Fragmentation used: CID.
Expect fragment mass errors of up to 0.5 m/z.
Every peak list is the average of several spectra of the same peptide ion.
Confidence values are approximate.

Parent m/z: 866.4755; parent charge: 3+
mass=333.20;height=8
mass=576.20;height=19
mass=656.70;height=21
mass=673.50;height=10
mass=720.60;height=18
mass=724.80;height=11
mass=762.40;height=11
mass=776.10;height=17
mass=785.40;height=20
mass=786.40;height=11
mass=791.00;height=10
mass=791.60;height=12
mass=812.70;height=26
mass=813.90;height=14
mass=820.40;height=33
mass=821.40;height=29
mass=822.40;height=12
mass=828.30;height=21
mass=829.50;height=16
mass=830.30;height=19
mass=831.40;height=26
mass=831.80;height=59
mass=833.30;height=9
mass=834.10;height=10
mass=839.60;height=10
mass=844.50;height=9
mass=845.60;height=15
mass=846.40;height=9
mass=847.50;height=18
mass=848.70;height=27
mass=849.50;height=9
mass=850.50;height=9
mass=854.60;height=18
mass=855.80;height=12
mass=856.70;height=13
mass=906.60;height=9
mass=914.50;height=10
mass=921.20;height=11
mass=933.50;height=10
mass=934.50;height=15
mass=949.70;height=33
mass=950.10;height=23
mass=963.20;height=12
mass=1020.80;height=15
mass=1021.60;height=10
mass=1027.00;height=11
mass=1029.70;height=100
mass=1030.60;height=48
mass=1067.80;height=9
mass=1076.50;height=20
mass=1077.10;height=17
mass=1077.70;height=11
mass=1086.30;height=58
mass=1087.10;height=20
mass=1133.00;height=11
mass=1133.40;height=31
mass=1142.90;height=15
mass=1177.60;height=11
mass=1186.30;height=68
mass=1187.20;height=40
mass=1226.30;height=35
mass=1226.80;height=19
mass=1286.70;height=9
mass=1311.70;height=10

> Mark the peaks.
y2 +WK: 333.20
y5 +QVL: 673.50
y7 +QL: 914.50
y11: 1311.70
y11 2+: 656.70
y12 2+ +K: 720.60
y16 2+: 921.20
y17 2+ +G: 949.70
y18 2+ +C(cam): 1029.70
y19 2+ +I: 1086.30
y20 2+ +L: 1142.90
y20 3+: 762.40
y21 2+ +S: 1186.30
b12: 1286.70
b17 2+: 906.60
b18 2+ +L: 963.20
b19 2+ +Q: 1027.00
b20 2+ +V: 1076.50
b21 2+ +L: 1133.40
b22 2+ +W: 1226.30
b20-H2O 2+: 1067.80

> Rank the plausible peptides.
ILSLIC(cam)GNASEKPTAQQLQVLWK
Assignment confidence: 0.99

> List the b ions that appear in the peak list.
b12, b17, b18, b19, b20, b21 and b22.

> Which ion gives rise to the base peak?
The signal at m/z 1029.70 corresponds to y18 2+, namely the last 18 residues (CGNASEKPTAQQLQVLWK), charge 2+.